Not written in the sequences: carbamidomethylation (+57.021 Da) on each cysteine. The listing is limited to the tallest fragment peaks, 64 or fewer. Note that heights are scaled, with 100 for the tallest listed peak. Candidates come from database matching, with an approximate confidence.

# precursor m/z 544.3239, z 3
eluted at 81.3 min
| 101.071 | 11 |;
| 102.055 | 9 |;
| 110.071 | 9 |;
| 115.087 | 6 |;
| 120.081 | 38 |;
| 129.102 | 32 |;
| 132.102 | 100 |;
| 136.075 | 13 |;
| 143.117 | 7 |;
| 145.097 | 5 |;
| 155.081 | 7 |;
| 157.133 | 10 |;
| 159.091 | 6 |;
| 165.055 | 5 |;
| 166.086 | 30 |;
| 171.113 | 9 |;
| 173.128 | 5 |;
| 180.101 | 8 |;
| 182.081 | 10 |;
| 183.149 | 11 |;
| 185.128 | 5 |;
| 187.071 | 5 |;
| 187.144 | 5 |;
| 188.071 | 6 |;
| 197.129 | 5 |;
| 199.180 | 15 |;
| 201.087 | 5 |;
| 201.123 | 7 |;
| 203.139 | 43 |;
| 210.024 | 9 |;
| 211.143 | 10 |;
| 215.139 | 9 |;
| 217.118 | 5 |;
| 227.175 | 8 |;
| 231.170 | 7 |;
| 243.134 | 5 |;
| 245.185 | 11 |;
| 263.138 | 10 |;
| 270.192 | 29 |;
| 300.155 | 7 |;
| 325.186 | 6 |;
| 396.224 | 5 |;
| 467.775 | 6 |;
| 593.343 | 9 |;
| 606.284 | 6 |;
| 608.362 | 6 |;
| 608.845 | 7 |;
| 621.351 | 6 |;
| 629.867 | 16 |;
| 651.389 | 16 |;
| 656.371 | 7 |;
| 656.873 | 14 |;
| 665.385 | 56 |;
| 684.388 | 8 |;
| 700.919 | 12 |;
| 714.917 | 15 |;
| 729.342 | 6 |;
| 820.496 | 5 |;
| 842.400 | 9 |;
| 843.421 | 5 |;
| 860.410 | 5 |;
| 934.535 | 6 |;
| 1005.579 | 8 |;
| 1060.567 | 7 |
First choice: RLPPEKVNPLGGAVAL (0.99)
Modifications: none
Molecular formula: C74H127N21O20
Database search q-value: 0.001
Measured neutral mass: 1629.950 Da
Peak annotations: 132.102 = y1; 665.385 = b13++; 203.139 = y2; 270.192 = b2; 629.867 = b12++; 714.917 = b14++; 656.873 = b13-NH3++; 102.055 = imm E; 593.343 = b5; 656.371 = b13-H2O++; 467.775 = b8++; 934.535 = b8; 325.186 = int. NPL; 621.351 = b12-NH3++; 820.496 = b7; 396.224 = int. PLGGA; 185.128 = y2-H2O

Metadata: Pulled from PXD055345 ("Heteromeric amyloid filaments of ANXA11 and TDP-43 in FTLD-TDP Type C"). The sample was taken from Homo sapiens. Recorded for this sample: material: prefrontal cortex, sarkosyl-insoluble filament extract; clinical group: FTLD-TDP type C; extract: sarkosyl-insoluble, chymotrypsin digest; fraction: 1. Proteolysis: chymotrypsin. Measured on Q Exactive Plus (HCD).